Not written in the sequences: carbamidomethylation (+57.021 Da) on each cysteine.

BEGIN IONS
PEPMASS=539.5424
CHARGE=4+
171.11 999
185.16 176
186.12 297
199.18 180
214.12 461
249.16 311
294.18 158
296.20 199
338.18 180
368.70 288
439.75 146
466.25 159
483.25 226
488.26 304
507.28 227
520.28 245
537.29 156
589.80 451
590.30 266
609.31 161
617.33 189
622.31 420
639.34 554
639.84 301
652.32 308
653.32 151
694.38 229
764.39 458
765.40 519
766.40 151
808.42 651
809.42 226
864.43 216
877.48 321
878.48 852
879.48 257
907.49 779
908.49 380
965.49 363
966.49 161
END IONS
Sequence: not identified
Measured neutral mass: 2154.140 Da

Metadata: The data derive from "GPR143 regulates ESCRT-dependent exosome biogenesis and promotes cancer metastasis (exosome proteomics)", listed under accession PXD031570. In terms of species, the sample is from Homo sapiens. Conditions of this sample: strain: MCF7; material: exosomes. Instrument: Q Exactive. Fragments were measured at unit resolution, so match them within 0.5 m/z.